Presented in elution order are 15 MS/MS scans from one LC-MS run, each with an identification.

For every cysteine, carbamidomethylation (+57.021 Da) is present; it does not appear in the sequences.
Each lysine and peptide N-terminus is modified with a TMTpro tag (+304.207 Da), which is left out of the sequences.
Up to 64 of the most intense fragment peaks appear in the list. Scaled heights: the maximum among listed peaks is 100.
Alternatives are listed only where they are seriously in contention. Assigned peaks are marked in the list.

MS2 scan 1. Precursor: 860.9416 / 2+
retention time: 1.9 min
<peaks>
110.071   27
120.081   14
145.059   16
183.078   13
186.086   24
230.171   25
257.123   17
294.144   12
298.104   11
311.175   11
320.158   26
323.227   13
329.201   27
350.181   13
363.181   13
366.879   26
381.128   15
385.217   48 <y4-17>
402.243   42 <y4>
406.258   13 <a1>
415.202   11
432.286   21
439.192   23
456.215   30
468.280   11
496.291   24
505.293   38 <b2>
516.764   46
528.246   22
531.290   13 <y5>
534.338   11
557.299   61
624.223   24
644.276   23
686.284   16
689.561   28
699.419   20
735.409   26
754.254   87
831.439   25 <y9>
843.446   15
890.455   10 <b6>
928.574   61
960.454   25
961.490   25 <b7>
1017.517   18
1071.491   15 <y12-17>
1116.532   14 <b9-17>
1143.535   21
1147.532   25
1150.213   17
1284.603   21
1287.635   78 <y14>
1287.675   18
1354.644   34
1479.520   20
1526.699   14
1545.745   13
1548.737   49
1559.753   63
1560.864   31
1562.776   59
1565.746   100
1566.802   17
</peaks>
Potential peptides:
1) EAQAGEAATGEGGLR (probable, 90%)
Mods: only the fixed ones
Molecular formula: C64[13C]7H118N20[15N]2O27
Calculated monoisotopic mass: 1719.8712 Da
Protein: Periaxin (PRX, Q9BXM0)

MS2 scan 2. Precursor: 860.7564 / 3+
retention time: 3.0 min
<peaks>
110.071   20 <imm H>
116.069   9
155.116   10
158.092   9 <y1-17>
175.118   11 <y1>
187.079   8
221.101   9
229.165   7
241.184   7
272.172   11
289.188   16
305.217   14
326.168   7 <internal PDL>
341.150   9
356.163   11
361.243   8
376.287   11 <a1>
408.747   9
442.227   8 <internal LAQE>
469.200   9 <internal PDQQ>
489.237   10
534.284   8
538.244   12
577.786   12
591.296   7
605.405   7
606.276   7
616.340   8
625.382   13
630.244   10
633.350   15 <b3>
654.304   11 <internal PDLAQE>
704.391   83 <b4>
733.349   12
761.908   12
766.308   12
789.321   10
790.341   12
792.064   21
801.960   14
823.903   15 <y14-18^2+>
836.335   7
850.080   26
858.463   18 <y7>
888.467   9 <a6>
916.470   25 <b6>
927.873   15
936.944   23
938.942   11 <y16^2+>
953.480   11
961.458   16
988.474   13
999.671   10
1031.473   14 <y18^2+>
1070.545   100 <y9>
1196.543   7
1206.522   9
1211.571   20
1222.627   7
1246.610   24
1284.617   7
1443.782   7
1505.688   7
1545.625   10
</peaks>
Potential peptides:
1) VDNAPDQQNSHPDLAQEEIR (probable, 90%)
Mods: only the fixed ones
Molecular formula: C101[13C]7H171N31[15N]2O40
Calculated monoisotopic mass: 2579.2537 Da
Protein: Contactin-associated protein-like 2 (CNTNAP2, Q9UHC6)

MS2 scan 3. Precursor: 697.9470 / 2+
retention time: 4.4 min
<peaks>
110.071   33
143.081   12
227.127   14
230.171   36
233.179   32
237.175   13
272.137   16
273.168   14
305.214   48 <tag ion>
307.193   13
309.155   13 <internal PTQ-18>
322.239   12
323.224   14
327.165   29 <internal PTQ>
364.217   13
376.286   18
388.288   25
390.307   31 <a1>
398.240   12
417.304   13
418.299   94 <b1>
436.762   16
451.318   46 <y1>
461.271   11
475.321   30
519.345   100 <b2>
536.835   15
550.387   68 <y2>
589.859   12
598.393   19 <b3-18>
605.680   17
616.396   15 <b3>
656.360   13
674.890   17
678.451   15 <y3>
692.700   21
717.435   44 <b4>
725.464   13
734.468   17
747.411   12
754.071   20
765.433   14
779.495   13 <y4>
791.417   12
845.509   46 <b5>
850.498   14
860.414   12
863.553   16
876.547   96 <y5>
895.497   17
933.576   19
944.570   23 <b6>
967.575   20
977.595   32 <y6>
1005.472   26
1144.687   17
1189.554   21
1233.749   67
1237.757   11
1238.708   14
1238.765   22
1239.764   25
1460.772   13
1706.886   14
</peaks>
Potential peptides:
1) LTPTQVK (confident, 99%)
Mods: only the fixed ones
Molecular formula: C51[13C]14H113N11[15N]4O17
Calculated monoisotopic mass: 1393.8790 Da

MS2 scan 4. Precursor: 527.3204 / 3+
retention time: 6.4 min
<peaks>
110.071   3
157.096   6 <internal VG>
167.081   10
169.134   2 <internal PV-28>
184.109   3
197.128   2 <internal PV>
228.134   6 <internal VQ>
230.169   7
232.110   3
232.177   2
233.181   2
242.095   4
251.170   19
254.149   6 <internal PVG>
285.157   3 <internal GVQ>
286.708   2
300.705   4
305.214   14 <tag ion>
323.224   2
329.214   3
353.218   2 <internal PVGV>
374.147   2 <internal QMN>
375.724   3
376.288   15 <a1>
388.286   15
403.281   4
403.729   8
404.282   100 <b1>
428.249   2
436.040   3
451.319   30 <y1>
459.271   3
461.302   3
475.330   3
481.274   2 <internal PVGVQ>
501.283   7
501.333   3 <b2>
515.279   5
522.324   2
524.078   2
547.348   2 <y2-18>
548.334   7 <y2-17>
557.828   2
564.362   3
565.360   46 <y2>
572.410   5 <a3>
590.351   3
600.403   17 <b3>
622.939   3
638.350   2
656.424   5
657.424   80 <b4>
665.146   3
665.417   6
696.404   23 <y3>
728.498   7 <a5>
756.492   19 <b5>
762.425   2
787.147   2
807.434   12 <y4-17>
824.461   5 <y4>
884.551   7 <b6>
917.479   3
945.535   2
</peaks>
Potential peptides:
1) VPVGVQMNK (confident, 99%)
Mods: only the fixed ones
Molecular formula: C58[13C]14H124N14[15N]4O18S
Calculated monoisotopic mass: 1578.9413 Da
Protein: Embigin (EMB, Q6PCB8)

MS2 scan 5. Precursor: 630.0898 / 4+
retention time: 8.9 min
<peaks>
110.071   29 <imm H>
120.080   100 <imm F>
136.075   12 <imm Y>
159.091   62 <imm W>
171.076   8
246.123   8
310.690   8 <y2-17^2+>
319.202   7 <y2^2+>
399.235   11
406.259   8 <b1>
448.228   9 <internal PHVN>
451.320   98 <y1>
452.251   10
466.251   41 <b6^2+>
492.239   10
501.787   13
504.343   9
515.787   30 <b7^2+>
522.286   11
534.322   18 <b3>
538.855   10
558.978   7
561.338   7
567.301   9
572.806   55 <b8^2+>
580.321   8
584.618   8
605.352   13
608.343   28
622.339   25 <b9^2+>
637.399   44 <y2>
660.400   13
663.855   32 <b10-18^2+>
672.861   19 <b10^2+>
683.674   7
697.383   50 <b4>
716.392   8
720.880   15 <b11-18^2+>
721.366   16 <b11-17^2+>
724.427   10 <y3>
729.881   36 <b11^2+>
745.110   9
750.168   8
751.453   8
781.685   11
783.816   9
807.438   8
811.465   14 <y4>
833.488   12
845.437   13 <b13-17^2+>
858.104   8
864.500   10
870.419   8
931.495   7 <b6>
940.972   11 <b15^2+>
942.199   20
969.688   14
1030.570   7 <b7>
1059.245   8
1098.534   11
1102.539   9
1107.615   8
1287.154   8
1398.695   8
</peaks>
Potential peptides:
1) TAGYPHVNVTNFTSSWK (confident, 99%)
Mods: only the fixed ones
Molecular formula: C103[13C]14H175N25[15N]4O32
Calculated monoisotopic mass: 2516.3309 Da
Protein: Spectrin beta chain, erythrocytic (SPTB, P11277)

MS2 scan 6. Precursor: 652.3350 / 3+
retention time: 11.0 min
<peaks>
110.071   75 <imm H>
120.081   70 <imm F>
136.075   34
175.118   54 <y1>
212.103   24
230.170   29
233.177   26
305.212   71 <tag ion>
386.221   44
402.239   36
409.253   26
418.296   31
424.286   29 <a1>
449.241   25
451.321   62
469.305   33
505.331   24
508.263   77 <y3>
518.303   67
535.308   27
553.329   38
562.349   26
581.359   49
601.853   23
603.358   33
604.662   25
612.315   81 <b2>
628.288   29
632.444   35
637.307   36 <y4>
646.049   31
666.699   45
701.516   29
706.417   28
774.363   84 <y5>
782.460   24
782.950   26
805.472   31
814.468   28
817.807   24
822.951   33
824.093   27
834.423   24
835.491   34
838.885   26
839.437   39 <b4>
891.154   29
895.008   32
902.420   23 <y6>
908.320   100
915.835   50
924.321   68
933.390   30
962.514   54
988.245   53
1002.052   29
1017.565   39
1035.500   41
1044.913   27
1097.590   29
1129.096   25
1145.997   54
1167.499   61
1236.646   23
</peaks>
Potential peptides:
1) FCLNTLQHEWFR (confident, 99%)
Mods: only the fixed ones
Molecular formula: C84[13C]7H132N22[15N]2O22S
Calculated monoisotopic mass: 1953.9844 Da
Protein: KN motif and ankyrin repeat domain-containing protein 1 (KANK1, Q14678)

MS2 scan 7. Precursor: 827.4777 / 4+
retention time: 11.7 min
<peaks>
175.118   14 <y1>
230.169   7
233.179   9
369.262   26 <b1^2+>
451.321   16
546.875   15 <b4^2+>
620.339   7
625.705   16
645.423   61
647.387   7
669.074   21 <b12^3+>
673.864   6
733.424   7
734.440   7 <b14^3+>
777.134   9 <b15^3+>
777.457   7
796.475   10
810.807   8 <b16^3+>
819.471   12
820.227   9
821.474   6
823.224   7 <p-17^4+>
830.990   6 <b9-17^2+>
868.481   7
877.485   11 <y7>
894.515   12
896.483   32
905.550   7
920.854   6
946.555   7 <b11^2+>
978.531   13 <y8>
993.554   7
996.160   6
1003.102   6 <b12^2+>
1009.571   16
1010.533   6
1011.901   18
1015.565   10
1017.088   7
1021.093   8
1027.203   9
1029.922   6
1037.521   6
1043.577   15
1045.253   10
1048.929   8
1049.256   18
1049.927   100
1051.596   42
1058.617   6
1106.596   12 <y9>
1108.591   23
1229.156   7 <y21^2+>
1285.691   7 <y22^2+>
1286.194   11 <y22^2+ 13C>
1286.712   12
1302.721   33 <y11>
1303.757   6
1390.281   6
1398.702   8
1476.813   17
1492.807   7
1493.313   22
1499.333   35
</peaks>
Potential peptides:
1) KLLEGEENRITIPVQTFSNLQIR (probable, 90%)
Mods: only the fixed ones
Molecular formula: C135[13C]14H250N36[15N]4O43
Calculated monoisotopic mass: 3305.8957 Da
Protein: Glial fibrillary acidic protein (GFAP, P14136)

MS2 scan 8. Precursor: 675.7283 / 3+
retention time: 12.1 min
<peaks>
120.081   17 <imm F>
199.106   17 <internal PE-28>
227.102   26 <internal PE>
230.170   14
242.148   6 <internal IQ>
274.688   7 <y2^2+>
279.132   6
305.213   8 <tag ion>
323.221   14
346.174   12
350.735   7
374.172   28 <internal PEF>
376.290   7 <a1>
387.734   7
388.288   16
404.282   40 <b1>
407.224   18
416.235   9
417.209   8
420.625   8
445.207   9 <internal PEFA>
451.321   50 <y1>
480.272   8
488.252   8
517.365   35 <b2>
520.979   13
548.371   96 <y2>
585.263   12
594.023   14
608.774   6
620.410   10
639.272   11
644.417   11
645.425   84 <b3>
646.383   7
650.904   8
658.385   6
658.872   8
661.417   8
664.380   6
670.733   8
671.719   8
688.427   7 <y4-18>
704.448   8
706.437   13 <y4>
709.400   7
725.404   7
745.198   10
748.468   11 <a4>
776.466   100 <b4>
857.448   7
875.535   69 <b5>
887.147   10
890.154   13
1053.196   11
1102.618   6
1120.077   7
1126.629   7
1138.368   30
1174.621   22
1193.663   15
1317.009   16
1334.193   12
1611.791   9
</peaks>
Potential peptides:
1) VIQMVPEFAASPK (confident, 99%)
Mods: only the fixed ones
Molecular formula: C81[13C]14H155N17[15N]4O24S
Calculated monoisotopic mass: 2024.1626 Da
Protein: Sorting nexin-29 (SNX29, Q8TEQ0)

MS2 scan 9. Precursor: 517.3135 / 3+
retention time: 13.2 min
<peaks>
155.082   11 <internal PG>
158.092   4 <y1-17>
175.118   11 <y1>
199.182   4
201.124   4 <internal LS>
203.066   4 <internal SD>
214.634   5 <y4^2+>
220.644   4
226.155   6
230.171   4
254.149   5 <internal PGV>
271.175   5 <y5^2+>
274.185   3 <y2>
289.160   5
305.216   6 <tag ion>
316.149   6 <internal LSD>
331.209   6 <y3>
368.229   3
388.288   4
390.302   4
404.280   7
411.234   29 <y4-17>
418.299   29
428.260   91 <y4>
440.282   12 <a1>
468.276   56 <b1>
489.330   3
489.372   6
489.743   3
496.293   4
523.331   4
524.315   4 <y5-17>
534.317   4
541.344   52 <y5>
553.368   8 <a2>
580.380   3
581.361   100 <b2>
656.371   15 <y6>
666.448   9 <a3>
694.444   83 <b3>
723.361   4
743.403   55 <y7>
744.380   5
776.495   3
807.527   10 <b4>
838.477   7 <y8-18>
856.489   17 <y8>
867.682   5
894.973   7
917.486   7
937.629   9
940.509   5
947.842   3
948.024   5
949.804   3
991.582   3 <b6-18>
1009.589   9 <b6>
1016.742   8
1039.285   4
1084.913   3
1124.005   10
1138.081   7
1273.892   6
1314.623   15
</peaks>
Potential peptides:
1) YLLLSDLPGVR (confident, 99%)
Mods: only the fixed ones
Molecular formula: C66[13C]7H121N15[15N]2O19
Calculated monoisotopic mass: 1548.9200 Da
Protein: ATP synthase subunit s, mitochondrial (DMAC2L, Q99766)

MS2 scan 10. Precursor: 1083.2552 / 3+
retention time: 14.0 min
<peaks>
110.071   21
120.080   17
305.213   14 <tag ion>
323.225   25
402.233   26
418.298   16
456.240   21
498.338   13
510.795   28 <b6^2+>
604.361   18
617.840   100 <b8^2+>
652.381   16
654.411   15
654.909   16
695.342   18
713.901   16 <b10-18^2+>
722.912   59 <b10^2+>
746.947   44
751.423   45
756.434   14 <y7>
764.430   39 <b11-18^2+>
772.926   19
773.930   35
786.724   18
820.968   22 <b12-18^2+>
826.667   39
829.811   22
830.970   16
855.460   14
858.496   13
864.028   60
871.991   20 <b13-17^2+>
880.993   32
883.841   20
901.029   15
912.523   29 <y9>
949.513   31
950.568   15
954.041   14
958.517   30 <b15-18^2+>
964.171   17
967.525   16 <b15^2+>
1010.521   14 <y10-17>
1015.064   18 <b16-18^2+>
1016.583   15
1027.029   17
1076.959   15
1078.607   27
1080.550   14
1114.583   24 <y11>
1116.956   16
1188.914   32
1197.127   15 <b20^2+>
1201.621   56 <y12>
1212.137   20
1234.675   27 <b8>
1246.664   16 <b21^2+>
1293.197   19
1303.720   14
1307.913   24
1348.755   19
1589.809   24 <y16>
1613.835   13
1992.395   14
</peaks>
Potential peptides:
1) YRIPADVDPLTITSSLSSDGVLTVNGPR (probable, 90%)
Mods: only the fixed ones
Molecular formula: C136[13C]7H236N36[15N]2O47
Calculated monoisotopic mass: 3246.7421 Da
Protein: Alpha-crystallin B chain (CRYAB, P02511)

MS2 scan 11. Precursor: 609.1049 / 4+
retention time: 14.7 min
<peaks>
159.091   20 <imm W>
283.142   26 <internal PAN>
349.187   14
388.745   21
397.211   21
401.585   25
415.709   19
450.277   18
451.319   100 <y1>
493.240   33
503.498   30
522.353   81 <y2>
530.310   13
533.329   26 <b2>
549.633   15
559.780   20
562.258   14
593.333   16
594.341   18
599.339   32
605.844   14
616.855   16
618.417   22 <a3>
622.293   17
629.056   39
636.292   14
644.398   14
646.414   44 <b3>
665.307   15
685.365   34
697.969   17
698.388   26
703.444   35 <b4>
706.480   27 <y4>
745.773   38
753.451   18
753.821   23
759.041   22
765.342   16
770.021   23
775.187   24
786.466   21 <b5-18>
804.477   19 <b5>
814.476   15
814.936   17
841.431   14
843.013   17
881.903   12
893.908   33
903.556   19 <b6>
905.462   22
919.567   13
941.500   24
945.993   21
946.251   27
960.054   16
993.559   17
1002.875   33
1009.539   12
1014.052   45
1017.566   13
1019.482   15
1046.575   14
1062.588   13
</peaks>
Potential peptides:
1) DLLGTVWGGPANLEAIAK (probable, 90%)
Mods: only the fixed ones
Molecular formula: C99[13C]14H183N23[15N]4O31
Calculated monoisotopic mass: 2432.3924 Da
Protein: Ethylmalonyl-CoA decarboxylase (ECHDC1, Q9NTX5)

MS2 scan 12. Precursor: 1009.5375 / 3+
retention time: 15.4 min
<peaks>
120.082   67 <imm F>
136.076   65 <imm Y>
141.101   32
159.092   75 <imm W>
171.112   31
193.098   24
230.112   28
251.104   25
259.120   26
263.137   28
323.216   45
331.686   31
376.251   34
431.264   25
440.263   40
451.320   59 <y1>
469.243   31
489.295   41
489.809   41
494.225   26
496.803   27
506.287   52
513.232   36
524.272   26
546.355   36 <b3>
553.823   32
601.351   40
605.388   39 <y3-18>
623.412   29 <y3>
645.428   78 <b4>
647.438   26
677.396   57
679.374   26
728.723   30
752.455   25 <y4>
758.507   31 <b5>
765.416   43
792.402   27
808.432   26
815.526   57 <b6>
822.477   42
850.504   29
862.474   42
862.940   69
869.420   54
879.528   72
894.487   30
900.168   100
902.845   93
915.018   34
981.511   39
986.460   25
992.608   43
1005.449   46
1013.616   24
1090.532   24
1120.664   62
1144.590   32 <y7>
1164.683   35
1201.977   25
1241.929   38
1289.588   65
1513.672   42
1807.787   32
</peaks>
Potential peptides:
1) GALVLGYEGWLAGYQMNFETAK (probable, 90%)
Mods: only the fixed ones
Molecular formula: C128[13C]14H214N28[15N]4O38S
Calculated monoisotopic mass: 3025.5869 Da
Protein: Non-selective voltage-gated ion channel VDAC1 (VDAC1, P21796)

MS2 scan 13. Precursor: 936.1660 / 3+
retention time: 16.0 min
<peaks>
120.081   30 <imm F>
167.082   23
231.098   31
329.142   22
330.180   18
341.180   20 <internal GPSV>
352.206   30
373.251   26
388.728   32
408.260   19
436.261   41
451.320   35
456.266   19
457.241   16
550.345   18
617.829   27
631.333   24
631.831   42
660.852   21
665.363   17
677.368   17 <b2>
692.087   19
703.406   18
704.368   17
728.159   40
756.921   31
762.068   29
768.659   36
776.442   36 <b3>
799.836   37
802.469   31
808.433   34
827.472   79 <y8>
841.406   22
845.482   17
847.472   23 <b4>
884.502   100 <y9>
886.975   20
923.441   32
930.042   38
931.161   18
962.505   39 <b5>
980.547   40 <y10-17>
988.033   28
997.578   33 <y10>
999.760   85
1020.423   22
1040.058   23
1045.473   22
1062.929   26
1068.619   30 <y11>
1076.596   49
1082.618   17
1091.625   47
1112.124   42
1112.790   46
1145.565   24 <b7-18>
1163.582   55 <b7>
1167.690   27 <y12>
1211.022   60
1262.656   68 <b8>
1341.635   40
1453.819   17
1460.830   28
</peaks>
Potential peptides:
1) WWVADSNVFTEVAIGPSVLNAAR (confident, 99%)
Mods: only the fixed ones
Molecular formula: C123[13C]7H197N31[15N]2O36
Calculated monoisotopic mass: 2805.4775 Da
Protein: Isoleucine--tRNA ligase, mitochondrial (IARS2, Q9NSE4)

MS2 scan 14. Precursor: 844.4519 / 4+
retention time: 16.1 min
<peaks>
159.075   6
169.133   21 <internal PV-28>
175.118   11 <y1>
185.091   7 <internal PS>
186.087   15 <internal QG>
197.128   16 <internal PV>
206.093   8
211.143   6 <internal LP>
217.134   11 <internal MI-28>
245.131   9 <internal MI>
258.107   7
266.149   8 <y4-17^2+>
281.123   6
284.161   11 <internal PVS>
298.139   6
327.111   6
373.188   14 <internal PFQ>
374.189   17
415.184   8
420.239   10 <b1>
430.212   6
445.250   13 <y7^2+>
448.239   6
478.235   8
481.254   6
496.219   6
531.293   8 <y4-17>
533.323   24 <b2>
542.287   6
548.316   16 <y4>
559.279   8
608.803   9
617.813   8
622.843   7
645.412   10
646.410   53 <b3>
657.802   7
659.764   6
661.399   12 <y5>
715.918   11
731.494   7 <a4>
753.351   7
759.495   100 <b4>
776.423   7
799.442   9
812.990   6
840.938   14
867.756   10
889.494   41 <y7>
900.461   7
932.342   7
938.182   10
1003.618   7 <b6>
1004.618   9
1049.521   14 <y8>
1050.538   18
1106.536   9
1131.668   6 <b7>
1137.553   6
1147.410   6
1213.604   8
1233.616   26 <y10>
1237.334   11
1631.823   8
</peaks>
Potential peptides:
1) DILLPFQGQLDSIPVSNPSCPMIPLYR (probable, 90%)
Mods: only the fixed ones
Molecular formula: C147[13C]7H245N35[15N]2O43S2
Calculated monoisotopic mass: 3373.7739 Da
Protein: Carboxypeptidase M (CPM, P14384)

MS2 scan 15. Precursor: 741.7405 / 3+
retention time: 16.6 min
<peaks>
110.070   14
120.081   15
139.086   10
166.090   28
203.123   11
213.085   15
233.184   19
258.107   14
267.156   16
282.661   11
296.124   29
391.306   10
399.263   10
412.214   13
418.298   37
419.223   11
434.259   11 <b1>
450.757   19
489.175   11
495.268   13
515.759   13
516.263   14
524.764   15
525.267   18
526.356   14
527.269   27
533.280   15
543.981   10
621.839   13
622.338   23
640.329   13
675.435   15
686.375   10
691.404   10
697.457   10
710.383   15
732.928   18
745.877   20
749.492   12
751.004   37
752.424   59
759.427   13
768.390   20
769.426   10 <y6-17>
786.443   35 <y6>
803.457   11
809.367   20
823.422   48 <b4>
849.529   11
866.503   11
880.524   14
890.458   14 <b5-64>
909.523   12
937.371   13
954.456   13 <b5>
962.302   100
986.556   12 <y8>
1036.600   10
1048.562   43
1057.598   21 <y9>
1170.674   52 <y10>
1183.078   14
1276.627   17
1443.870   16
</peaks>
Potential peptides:
1) EELM(ox)MVLASLEQLQIR (probable, 90%)
Mods: oxidation on M4
Molecular formula: C90[13C]7H168N22[15N]2O30S2
Calculated monoisotopic mass: 2222.1975 Da
Protein: Laminin subunit alpha-5 (LAMA5, O15230)

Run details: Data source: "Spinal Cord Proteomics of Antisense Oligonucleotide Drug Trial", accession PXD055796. The sample is from Homo sapiens. Sample conditions: run type: fraction series; material: spinal cord tissue; extract: high-pH reversed-phase peptide fraction; fraction: 23. The proteins were cleaved with trypsin. Spectra from Orbitrap Astral, fragmentation method HCD.